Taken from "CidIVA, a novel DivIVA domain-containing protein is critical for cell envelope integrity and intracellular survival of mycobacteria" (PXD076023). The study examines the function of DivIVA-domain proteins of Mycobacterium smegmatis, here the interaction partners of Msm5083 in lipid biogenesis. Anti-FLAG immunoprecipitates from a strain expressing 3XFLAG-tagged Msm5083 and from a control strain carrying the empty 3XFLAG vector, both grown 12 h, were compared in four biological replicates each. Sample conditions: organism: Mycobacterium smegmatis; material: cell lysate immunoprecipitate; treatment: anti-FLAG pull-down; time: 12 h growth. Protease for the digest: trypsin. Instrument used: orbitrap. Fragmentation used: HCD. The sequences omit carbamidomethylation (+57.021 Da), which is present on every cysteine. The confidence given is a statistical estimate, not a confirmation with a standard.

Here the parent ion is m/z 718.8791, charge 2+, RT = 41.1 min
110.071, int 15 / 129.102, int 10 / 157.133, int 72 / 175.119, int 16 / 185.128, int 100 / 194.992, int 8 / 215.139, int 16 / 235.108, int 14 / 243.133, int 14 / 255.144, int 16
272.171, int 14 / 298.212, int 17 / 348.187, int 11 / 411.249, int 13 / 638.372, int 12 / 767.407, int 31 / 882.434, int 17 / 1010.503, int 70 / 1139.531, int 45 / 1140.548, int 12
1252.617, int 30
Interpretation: AILEGADEQVHVR - 0.99
Monoisotopic mass: 1435.7419 Da; Precursor neutral mass: 1435.744 Da
Fragment annotation:
110.071, int 15 "imm H" / 129.102, int 10 "?" / 157.133, int 72 "a2+" / 175.119, int 16 "y1+" / 185.128, int 100 "b2+" / 194.992, int 8 "?" / 215.139, int 16 "internal-LE-CO" / 235.108, int 14 "?" / 243.133, int 14 "internal-LE" / 255.144, int 16 "?"
272.171, int 14 "?" / 298.212, int 17 "b3+" / 348.187, int 11 "?" / 411.249, int 13 "y3+" / 638.372, int 12 "y5+" / 767.407, int 31 "y6+" / 882.434, int 17 "y7+" / 1010.503, int 70 "y9+" / 1139.531, int 45 "y10+" / 1140.548, int 12 "?"
1252.617, int 30 "y11+"